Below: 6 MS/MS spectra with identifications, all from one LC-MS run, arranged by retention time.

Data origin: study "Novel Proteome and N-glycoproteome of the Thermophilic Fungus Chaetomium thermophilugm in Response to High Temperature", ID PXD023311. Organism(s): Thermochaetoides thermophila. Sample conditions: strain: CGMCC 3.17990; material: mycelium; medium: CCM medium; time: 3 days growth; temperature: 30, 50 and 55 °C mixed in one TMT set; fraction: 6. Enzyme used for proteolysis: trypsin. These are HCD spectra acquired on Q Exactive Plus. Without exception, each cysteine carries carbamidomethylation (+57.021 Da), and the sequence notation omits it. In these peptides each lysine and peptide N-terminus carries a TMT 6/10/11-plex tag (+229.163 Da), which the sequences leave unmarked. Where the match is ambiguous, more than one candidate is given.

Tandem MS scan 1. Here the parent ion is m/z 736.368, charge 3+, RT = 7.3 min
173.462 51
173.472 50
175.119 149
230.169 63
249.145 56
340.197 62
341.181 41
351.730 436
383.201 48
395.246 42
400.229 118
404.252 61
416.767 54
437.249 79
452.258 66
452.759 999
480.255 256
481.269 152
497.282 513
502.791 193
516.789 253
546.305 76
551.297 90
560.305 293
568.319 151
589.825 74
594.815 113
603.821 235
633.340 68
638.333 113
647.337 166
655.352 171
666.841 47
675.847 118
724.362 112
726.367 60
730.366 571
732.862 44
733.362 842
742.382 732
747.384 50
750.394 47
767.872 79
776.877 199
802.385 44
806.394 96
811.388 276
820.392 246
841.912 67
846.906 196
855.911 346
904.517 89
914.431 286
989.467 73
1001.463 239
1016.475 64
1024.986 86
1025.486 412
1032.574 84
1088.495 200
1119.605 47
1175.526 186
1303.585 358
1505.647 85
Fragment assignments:
- y1, 175.119
- y4, 400.229
- y5, 497.282
- y5++, 249.145
- y6, 568.319
- y7, 655.352
- y8, 742.382
- y10, 914.431
- y11, 1001.463
- y12, 1088.495
- y13, 1175.526
- y15, 1303.585
- y17, 1505.647
- b2++, 351.730
- b3++, 395.246
- b4, 904.517
- b4++, 452.759
- b5++, 481.269
- b6, 1032.574
- b6++, 516.789
- b7, 1119.605
- b7++, 560.305
- b8++, 603.821
- b9++, 647.337
- b10++, 675.847
- b11++, 733.362
- b12++, 776.877
- b13++, 820.392
- b14++, 855.911
- y4-NH3, 383.201
- y5-NH3, 480.255
- y6-NH3, 551.297
- b8-H2O++, 594.815
- b10-H2O++, 666.841
- b12-H2O++, 767.872
- b13-H2O++, 811.388
- b14-H2O++, 846.906
- prec-H2O+++, 730.366
- whole tag, 230.169
Possible sequences:
#1 KDSDGASSSGDSSAPPGAR, probability 99%

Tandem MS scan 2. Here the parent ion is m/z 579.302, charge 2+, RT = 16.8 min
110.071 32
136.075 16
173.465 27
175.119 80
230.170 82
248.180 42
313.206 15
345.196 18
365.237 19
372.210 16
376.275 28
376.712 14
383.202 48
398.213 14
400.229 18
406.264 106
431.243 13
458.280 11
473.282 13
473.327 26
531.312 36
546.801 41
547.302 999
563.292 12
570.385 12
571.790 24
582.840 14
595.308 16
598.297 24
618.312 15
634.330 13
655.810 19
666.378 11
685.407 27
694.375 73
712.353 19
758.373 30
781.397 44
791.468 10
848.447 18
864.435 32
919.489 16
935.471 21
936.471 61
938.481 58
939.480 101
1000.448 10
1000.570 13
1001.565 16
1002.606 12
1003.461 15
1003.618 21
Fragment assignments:
- y1, 175.119
- y4, 400.229
- y5, 563.292
- y6, 634.330
- y7, 781.397
- b3, 595.308
- b4, 758.373
- y4-NH3, 383.202
- b3-CH4SO, 531.312
- b4-CH4SO, 694.375
- b6-CH4SO, 848.447
- b7-CH4SO, 919.489
- prec-CH4SO++, 547.302
- imm Y, 136.075
- whole tag, 230.170
Possible sequences:
#1 M[Oxidation]FAYPGAR, probability 90%

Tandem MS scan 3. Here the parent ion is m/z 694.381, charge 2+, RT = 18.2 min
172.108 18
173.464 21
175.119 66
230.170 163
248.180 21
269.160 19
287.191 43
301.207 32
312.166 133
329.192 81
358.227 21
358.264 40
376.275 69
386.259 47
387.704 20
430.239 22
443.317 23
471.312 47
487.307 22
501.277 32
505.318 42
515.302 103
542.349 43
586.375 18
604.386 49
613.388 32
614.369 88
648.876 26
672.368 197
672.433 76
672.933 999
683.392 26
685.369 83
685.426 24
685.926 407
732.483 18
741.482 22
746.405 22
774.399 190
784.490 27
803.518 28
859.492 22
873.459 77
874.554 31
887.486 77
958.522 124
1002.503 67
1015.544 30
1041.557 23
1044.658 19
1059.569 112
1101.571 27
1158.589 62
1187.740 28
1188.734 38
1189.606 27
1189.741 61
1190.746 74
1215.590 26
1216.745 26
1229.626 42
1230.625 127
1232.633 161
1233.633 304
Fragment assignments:
- y1, 175.119
- y3, 329.192
- y4, 430.239
- y5, 501.277
- y8, 873.459
- y9, 1002.503
- y10, 1101.571
- b1, 287.191
- b2, 386.259
- b3, 515.302
- b4, 614.369
- b5, 774.399
- b6, 887.486
- b7, 958.522
- b8, 1059.569
- y3-NH3, 312.166
- b8-H2O, 1041.557
- a2, 358.264
- a3, 487.307
- a4, 586.375
- a5, 746.405
- a6, 859.492
- prec-H2O++, 685.369
- whole tag, 230.170
Possible sequences:
#1 GVEVCIATPGR, probability 99%

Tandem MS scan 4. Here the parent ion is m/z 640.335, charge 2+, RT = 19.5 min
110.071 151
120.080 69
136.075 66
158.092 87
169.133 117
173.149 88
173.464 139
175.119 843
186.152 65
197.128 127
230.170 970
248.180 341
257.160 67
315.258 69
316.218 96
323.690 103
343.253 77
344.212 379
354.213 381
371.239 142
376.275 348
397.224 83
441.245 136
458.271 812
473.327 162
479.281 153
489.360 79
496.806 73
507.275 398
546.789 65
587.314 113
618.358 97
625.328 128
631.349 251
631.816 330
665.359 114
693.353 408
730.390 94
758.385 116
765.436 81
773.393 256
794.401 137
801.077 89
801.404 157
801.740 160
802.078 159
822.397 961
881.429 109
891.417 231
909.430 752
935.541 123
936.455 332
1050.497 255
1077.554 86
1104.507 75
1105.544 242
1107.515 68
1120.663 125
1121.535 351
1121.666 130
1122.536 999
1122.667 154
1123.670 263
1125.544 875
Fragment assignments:
- y1, 175.119
- y3, 371.239
- y4, 458.271
- y5, 587.314
- y6, 773.393
- y7, 936.455
- b1, 344.212
- b2, 507.275
- b3, 693.353
- b4, 822.397
- b5, 909.430
- b7, 1105.544
- y1-NH3, 158.092
- y2-NH3, 257.160
- y3-NH3, 354.213
- y4-NH3, 441.245
- b5-H2O, 891.417
- a1, 316.218
- a2, 479.281
- a3, 665.359
- a4, 794.401
- a5, 881.429
- a7, 1077.554
- prec-NH3++, 631.816
- PV-CO internal, 169.133
- PV internal, 197.128
- imm Y, 136.075
- whole tag, 230.170
Possible sequences:
#1 NYWESPVR, probability 99%

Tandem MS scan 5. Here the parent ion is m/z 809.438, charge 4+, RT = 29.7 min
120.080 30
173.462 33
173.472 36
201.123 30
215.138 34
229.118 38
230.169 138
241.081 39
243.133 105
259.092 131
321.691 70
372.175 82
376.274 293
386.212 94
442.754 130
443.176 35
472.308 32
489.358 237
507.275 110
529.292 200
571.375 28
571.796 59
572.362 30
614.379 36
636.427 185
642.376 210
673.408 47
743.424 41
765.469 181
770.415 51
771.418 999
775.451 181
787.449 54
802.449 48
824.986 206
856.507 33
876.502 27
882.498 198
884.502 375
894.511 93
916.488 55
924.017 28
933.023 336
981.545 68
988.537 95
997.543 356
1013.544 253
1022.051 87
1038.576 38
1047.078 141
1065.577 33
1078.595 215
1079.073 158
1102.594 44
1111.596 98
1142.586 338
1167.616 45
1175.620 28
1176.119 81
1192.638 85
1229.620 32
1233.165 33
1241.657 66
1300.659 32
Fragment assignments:
- y1, 376.274
- y2, 489.358
- y3, 636.427
- y4, 765.469
- y5, 894.511
- y6, 981.545
- y7, 1078.595
- y8, 1192.638
- y9++, 775.451
- y10++, 824.986
- y11++, 882.498
- y12++, 933.023
- y13++, 997.543
- y14++, 1047.078
- y15++, 1111.596
- y16++, 1176.119
- b3, 529.292
- b4, 642.376
- b5, 771.418
- b6, 884.502
- b7, 1013.544
- b8, 1142.586
- b9, 1241.657
- b14++, 1022.051
- b15++, 1079.073
- y5-H2O, 876.502
- y8-NH3, 1175.620
- y12-H2O++, 924.017
- y13-H2O++, 988.537
- y15-H2O++, 1102.594
- y16-NH3++, 1167.616
- a4, 614.379
- a5, 743.424
- a6, 856.507
- EV-CO internal, 201.123
- LE-CO internal, 215.138
- EV internal, 229.118
- EE-H2O internal, 241.081
- LE internal, 243.133
- EE internal, 259.092
- EIE internal, 372.175
- PSEE internal, 443.176
- KN internal, 472.308
- VKN internal, 571.375
- DVK internal, 572.362
- TDVK internal, 673.408
- imm F, 120.080
- whole tag, 230.169
Possible sequences:
#1 ANNLEIEEVETDVKNPSEEFLK, probability 99%

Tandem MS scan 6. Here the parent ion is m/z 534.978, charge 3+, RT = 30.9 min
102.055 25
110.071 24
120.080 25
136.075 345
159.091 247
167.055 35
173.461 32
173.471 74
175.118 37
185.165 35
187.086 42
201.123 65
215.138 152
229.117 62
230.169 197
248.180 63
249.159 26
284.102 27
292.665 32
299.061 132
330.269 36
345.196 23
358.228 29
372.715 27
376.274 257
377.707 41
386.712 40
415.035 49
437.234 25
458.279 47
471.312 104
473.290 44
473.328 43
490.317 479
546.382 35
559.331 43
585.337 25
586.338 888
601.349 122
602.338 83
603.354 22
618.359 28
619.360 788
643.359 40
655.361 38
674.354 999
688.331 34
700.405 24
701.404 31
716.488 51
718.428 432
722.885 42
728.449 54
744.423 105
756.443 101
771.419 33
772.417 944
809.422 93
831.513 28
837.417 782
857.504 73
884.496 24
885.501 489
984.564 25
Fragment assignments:
- y1, 376.274
- y2, 490.317
- y3, 619.360
- y4, 718.428
- y5, 831.513
- b2, 358.228
- b3, 471.312
- b4, 586.338
- b5, 772.417
- b6, 885.501
- b7, 984.564
- y2-NH3, 473.290
- y3-H2O, 601.349
- y3-NH3, 602.338
- y4-NH3, 701.404
- a5, 744.423
- a6, 857.504
- ID-CO internal, 201.123
- ID internal, 229.117
- imm E, 102.055
- imm W, 159.091
- whole tag, 230.169
Possible sequences:
#1 AGIDWLVENK, probability 99%